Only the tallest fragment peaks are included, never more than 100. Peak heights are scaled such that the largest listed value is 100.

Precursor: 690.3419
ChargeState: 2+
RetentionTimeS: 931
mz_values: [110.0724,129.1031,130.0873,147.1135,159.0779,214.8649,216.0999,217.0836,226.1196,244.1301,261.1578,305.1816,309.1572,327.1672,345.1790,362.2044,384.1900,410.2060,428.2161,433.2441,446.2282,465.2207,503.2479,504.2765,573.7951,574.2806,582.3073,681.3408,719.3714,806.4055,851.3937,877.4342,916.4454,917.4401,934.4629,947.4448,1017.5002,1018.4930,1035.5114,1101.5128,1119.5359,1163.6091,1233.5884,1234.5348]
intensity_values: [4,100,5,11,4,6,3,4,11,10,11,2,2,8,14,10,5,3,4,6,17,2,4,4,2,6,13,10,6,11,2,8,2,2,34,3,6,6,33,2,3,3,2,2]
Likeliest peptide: TDKTGASTNAATNK (99%)
Modified residues: none
Formula: C54H94N18O24
Monoisotopic mass: 1378.6688 Da
Precursor mass error: +0.3 ppm
Bonds covered: 11 of 13
Species: Plasmodium falciparum
Order taken from the database: T1-D2, T8-N9
Fragment assignments: 129.1031 y1-H2O; 934.4629 y10; 1035.5114 y11; 446.2282 b4; 345.1790 b3; 582.3073 y12++; 806.4055 y8; 261.1578 y2; 147.1135 y1; 362.2044 y3; 244.1301 y2-NH3; 681.3408 parent-H2O++; 327.1672 b3-H2O; 877.4342 y9; 433.2441 y4; 574.2806 b6; 1018.4930 b11; 1017.5002 y11-H2O; 719.3714 y7; 130.0873 y1-NH3; 217.0836 b2; 504.2765 y5; 428.2161 b4-H2O; 159.0779 int TG; 503.2479 b5; 216.0999 int TN; 1163.6091 y12; 947.4448 b10; 1119.5359 b12; 917.4401 y10-NH3; 573.7951 y12-NH3++; 916.4454 y10-H2O; 465.2207 b10-H2O++; 1101.5128 b12-H2O; 1233.5884 b13

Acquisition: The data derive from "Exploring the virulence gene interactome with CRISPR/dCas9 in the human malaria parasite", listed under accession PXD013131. organism=Plasmodium falciparum 3D7. Recorded for this sample: strain: 3D7. Protein digestion was performed with trypsin. Precursors were fragmented using HCD; instrument: Q Exactive HF-X.